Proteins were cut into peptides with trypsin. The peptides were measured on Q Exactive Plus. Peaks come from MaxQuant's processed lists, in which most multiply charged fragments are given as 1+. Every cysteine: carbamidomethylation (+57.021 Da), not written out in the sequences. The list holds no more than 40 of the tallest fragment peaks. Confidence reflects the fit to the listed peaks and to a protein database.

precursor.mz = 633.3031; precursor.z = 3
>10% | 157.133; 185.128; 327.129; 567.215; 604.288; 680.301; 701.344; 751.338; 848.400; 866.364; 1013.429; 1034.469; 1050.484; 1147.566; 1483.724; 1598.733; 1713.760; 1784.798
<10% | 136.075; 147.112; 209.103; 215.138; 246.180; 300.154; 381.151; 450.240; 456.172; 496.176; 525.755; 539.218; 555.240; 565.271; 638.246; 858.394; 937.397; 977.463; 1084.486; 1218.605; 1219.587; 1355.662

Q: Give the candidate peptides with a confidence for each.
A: LADN[+0.9840]GAHALGEFPGGDEVK (prob. 0.95)

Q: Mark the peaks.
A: y1 147.112; a2 157.133; b2 185.128; int. AH 209.103; y2 246.180; b3 300.154; int. PGGD 327.129; int. N[+0.9840]GAH 381.151; int. PGGDE 456.172; b11^2 525.755; int. PGGDEV 555.240; y11-18^2 565.271; y6 604.288; b7 680.301; y7 701.344; b8 751.338; y8 848.400; y9 977.463; y10 1034.469; b11 1050.484; y11 1147.566; y12 1218.605; y13 1355.662; y15 1483.724; y16 1598.733; y17 1713.760; y18 1784.798

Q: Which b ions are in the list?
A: b2, b3, b7, b8 and b11.

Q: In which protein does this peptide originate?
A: Candidate beta-glycosidase Glycoside hydrolase family 3 (Fjoh_3389, A5FEH0), residues 572 to 590.